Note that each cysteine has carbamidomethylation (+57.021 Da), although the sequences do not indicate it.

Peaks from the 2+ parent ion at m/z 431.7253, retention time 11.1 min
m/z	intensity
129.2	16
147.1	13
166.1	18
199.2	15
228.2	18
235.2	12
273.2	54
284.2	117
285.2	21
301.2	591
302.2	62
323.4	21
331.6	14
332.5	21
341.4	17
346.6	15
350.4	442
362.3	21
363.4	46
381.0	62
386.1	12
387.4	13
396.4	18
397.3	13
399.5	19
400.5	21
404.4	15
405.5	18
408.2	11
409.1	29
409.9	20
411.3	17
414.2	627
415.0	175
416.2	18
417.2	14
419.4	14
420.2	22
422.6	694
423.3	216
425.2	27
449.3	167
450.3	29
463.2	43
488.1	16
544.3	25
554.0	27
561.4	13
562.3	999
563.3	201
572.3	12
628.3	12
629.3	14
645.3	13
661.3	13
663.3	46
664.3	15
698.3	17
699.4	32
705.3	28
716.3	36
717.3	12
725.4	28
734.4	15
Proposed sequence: YHLSAGSK, probability 99%
PTMs: none | Calculated monoisotopic mass: 861.4345 Da | Error: +1.8 ppm | Intensity explained: 71% | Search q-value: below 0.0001 | Source protein: ATP synthase subunit f, mitochondrial (A0A8W8NDX9) | Measured neutral mass: 861.436 Da | Order taken from the database: A5-S7
Ions assigned:
- y4, 362.3
- y5, 449.3
- y6, 562.3
- y7, 699.4
- y7 2+, 350.4
- b2, 301.2
- b3, 414.2
- b7, 716.3
- precursor-H2O 2+, 422.6
- y5 isotope, 450.3
- y6 isotope, 563.3
- b7 isotope, 717.3

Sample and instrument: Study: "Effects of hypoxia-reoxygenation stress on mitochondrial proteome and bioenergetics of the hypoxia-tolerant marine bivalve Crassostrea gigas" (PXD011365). Biological source: Magallana gigas. Recorded for this sample: material: gill mitochondria; extract: phosphoprotein-enriched mitochondrial proteins. Peptides were generated by digestion with trypsin. MS2 fragmentation method: CID. Expect fragment mass errors of up to 0.5 m/z.